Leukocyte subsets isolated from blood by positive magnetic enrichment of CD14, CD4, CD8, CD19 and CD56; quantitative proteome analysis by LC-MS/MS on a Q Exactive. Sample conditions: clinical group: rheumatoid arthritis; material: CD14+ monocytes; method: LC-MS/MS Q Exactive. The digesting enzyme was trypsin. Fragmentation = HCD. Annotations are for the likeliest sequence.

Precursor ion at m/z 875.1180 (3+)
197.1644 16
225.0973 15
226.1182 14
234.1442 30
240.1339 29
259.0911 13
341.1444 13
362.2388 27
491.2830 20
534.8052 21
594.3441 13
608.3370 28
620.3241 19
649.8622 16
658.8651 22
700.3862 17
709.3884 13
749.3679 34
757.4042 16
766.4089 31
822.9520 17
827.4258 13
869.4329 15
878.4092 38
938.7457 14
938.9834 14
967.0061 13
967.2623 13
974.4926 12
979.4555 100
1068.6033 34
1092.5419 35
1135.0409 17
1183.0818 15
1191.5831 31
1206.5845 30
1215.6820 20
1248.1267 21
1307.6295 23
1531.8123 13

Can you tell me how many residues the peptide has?
Residues: 22.

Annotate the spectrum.
234.1442 -> y2 +SK; 362.2388 -> y3 +K; 491.2830 -> y4 +E; 620.3241 -> y5 +E; 749.3679 -> y6 +E; 878.4092 -> y7 +E; 979.4555 -> y8 +T; 1092.5419 -> y9 +L; 1206.5845 -> y10 +N; 1307.6295 -> y11 +T; 1135.0409 -> y19++; 1191.5831 -> y20++ +L; 1248.1267 -> y21++ +L; 1068.6033 -> b9; 534.8052 -> b9++; 1215.6820 -> b10 +F; 608.3370 -> b10++; 658.8651 -> b11++ +T; 709.3884 -> b12++ +T; 1531.8123 -> b13 +N; 766.4089 -> b13++; 822.9520 -> b14++ +L; 1183.0818 -> y20-NH3++; 649.8622 -> b11-H2O++; 700.3862 -> b12-H2O++; 757.4042 -> b13-H2O++; 259.0911 -> int(EE)

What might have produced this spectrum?
KLLEDRIAEFTTNLTEEEEKSK (0.99)